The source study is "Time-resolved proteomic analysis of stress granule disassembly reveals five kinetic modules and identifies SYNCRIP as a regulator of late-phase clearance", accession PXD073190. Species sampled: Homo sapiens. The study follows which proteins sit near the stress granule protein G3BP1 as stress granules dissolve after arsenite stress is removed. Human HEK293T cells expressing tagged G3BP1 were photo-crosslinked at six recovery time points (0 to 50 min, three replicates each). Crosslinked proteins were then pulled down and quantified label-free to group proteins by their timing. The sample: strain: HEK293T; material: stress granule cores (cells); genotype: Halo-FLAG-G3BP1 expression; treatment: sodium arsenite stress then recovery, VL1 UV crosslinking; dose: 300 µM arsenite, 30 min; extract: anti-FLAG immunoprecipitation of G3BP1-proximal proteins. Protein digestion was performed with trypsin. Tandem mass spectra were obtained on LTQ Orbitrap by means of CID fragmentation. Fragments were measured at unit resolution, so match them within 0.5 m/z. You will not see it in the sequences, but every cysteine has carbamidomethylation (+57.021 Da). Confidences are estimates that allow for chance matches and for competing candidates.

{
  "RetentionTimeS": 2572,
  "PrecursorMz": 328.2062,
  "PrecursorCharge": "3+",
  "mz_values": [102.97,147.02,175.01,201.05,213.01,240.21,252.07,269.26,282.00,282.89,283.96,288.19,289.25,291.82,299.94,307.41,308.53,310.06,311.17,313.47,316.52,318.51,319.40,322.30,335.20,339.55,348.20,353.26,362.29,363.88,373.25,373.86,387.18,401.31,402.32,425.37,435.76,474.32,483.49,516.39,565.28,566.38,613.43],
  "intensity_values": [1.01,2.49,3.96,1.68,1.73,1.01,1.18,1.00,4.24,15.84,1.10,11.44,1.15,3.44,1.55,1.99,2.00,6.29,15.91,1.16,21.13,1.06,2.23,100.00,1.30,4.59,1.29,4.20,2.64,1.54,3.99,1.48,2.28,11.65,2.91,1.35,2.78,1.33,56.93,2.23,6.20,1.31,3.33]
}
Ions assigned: 322.30 prec-H2O+++, 282.89 b5-H2O++, 401.31 y3+, 288.19 y2+, 565.28 b5-NH3+, 353.26 b3-NH3+, 175.01 y1+, 291.82 b5++, 613.43 y5+, 402.32 y3+ isotope, 516.39 y4+, 566.38 b5-NH3+ isotope
Possible identities:
- QKLPDLLR (prob. 99%)
Calculated mass: 981.5971 Da
Error: -0.3 ppm
Share of listed intensity explained: 52%
Backbone bonds with an ion: 5 of 7
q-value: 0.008
Protein: CCR4-NOT transcription complex subunit 1 (CNOT1, A5YKK6)
Protein positions: 151-158
Organism: Homo sapiens
Neutral mass: 981.597 Da
Order taken from the database: Q1-L3